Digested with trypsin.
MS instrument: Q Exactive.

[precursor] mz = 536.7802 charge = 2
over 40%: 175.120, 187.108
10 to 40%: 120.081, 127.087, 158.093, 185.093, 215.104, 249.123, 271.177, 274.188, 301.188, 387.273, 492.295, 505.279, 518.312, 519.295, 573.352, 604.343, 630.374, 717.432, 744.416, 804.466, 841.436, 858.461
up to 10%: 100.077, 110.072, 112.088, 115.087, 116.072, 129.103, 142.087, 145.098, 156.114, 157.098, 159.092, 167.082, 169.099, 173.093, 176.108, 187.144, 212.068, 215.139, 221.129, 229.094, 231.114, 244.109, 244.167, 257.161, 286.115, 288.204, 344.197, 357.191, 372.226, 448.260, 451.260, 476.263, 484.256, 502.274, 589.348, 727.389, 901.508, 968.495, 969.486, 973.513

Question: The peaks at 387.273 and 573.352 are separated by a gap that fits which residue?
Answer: The distance between the peaks is 186.079, which fits the residue mass of tryptophan (W), 186.079.

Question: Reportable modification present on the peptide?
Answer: Nope.

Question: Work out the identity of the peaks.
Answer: imm R-NH3 112.09; y1-NH3+ 158.09; imm W 159.09; y1+ 175.12; a2+ 187.11; b2+ 215.10; NN internal 229.09; GW internal 244.11; y2-NH3+ 257.16; y2+ 274.19; NNG internal 286.12; GWL internal 357.19; y3+ 387.27; y4+ 573.35; y5+ 630.37; y6-NH3+ 727.39; y6+ 744.42; y7-NH3+ 841.44; y7+ 858.46

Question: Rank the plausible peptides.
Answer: DVNNGWLVR (prob. 0.99)

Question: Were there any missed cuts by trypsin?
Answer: No missed sites.

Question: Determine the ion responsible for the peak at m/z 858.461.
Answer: The ion y7+ gives the peak at m/z 858.461; it corresponds to the last 7 residues (NNGWLVR), charge 1+.